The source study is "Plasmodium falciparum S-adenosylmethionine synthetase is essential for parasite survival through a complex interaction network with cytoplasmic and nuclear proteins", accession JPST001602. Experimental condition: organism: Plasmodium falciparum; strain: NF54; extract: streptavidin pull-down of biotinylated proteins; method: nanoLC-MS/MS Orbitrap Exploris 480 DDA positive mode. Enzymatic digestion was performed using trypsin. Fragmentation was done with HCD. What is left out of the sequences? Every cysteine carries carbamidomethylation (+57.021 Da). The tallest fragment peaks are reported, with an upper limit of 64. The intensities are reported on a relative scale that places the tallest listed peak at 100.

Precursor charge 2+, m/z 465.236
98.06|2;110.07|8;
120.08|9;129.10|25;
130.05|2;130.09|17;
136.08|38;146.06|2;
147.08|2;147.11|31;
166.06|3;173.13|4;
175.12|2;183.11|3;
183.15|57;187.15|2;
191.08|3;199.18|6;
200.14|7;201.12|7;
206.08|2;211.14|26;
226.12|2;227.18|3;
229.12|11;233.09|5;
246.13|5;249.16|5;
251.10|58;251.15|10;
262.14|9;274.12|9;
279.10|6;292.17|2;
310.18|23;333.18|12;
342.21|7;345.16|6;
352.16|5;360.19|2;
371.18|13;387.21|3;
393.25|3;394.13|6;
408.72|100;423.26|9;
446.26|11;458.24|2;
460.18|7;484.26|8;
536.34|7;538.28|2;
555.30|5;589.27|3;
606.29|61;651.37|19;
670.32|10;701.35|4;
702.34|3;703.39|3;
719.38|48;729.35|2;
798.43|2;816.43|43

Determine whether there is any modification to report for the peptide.
The answer is no.

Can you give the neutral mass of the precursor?
That works out to 928.457 Da: (m/z − 1.00728) × 2.

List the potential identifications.
1. DYDILYK (0.95)

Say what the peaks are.
129.10 is y1-18, 130.09 is y1-17, 136.08 is Y immonium, 147.11 is y1, 251.10 is a2, 279.10 is b2, 292.17 is y2-18, 310.18 is y2, 342.21 is int DIL, 394.13 is b3, 423.26 is y3, 536.34 is y4, 651.37 is y5

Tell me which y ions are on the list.
y1, y2, y3, y4 and y5.

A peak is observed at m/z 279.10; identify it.
m/z 279.10, ion b2, the first 2 residues (DY), charge 1+.

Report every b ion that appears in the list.
b2 and b3.

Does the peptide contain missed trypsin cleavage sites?
No site was missed.